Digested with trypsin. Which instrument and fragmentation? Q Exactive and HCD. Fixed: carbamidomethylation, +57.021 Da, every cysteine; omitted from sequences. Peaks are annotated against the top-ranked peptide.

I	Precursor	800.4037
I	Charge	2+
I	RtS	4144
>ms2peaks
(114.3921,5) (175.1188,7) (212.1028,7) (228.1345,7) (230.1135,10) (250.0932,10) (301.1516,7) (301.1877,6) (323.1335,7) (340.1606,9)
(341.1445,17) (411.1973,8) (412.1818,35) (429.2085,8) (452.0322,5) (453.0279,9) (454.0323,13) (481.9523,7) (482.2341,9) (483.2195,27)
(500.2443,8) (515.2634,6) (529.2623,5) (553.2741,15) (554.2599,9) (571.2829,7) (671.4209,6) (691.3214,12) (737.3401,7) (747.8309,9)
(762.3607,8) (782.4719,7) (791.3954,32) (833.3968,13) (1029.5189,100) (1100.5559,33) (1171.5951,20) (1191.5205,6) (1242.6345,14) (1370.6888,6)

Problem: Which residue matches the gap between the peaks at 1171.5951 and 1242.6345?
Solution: Peak-to-peak difference 71.0394; matches alanine (A), residue mass 71.0371.

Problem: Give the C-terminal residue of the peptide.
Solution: Lysine (K)

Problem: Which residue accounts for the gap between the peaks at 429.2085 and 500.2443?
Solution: It works out to 71.0358, which fits alanine (A) (residue mass 71.0371).

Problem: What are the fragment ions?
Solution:
691.3214 y6
762.3607 y7 +A
833.3968 y8 +A
1029.5189 y10 +PV
515.2634 y10++
1100.5559 y11 +A
1171.5951 y12 +A
1242.6345 y13 +A
1370.6888 y14 +Q
230.1135 b2 +QT
429.2085 b4 +QA
500.2443 b5 +A
571.2829 b6 +A
212.1028 b2-H2O
340.1606 b3-H2O
341.1445 b3-NH3
411.1973 b4-H2O
412.1818 b4-NH3
482.2341 b5-H2O
483.2195 b5-NH3
553.2741 b6-H2O
554.2599 b6-NH3
791.3954 precursor-H2O++
301.1516 int TQA

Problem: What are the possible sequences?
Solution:
  QTQAAAPVAASAEEQK (99%)

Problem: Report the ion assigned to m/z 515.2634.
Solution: m/z 515.2634 is labelled y10++, which refers to the last 10 residues (PVAASAEEQK), charge 2+.

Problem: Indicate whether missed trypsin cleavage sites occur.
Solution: No missed sites.

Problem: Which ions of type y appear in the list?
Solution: y6, y7, y8, y10, y11, y12, y13 and y14.